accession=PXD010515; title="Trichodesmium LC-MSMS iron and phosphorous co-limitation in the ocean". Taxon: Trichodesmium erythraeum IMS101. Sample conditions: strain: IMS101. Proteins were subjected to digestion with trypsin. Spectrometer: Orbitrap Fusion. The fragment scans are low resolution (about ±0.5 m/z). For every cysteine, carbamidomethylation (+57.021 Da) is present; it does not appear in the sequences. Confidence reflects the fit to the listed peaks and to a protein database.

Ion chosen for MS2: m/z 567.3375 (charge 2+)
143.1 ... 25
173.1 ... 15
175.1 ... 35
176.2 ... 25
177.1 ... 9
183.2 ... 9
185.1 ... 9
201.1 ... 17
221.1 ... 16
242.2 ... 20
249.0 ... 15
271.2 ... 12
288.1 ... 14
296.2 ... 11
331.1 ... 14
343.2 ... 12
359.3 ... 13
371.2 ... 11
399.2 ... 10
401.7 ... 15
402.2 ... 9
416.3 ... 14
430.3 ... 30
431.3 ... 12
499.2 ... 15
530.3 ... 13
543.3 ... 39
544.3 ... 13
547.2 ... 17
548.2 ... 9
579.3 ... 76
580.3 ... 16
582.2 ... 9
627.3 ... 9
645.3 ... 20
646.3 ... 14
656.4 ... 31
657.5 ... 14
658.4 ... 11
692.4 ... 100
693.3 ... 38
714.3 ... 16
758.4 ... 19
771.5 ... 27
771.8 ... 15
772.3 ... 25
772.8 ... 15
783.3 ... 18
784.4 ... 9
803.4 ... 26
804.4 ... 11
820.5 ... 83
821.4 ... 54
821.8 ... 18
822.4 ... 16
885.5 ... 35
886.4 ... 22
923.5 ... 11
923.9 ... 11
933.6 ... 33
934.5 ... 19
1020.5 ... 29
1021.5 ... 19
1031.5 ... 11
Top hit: LSLQLYQIR [confident]
Mods: none | Elemental formula: C52H88N14O14 | Monoisotopic mass: 1132.6604 Da | Mass error: +0.0 ppm | Intensity explained: 46% | Bonds covered: 8 of 8 | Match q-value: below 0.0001 | Protein match: DUF262 domain-containing protein (Tery_0598, Q118N2) | Location: 437-445 | Protein's organism: Trichodesmium erythraeum | Order not shown by the fragments: none
Labelled peaks: 175.1: y1 +R; 288.1: y2 +I; 416.3: y3 +Q; 579.3: y4 +Y; 692.4: y5 +L; 820.5: y6 +Q; 933.6: y7 +L; 1020.5: y8 +S; 201.1: b2 +LS; 271.2: y2-NH3; 399.2: y3-NH3; 803.4: y6-NH3; 296.2: b3-H2O; 173.1: a2; 580.3: y4 isotope; 693.3: y5 isotope; 804.4: y6-NH3 isotope; 821.4: y6 isotope; 934.5: y7 isotope; 1021.5: y8 isotope